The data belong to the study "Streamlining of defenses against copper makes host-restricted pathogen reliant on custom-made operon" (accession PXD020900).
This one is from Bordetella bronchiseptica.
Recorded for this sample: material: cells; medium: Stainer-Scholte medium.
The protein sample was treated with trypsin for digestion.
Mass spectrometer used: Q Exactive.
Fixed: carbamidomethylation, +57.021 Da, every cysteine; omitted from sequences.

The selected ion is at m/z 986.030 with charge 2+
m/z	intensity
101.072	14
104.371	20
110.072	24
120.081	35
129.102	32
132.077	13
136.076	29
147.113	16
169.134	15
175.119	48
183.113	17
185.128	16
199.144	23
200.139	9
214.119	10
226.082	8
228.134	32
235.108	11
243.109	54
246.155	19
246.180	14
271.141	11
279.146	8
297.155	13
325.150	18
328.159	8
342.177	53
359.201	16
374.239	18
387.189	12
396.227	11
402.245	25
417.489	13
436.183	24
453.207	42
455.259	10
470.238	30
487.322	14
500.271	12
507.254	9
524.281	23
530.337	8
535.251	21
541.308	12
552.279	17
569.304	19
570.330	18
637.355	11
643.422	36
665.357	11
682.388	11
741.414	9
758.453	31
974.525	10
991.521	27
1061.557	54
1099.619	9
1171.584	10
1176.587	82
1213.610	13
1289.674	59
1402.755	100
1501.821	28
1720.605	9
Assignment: AGVNQVLIDSTDDLKGVAR
How sure: confident, 99%
Chemical formula: C83H143N25O30; Intensity explained: 60%; Backbone bonds with an ion: 14 of 18; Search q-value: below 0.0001; From protein: Phenylacetic acid degradation protein paaN (paaN, A0ABR4RAE5); Protein positions: 310-328; Taxon: Bordetella bronchiseptica; Order taken from the database: A1-V3, T11-D12, G16-V17
What each peak is:
y(1) 175.12
y(2) 246.16
y(4) 402.25
y(5) 530.34
y(6) 643.42
y(7) 758.45
y(9) 974.53
y(10) 1061.56
y(11) 1176.59
y(12) 1289.67
y(13) 1402.76
y(14) 1501.82
b(3) 228.13
b(4) 342.18
b(5) 470.24
b(6) 569.30
b(7) 682.39
b(12) 1213.61
b(4)-NH3 325.15
b(5)-NH3 453.21
b(6)-NH3 552.28
b(7)-NH3 665.36
a(2) 101.07
a(3) 200.14
a(6) 541.31
VN internal 214.12
NQ internal 243.11
GVN internal 271.14
NQVL internal 455.26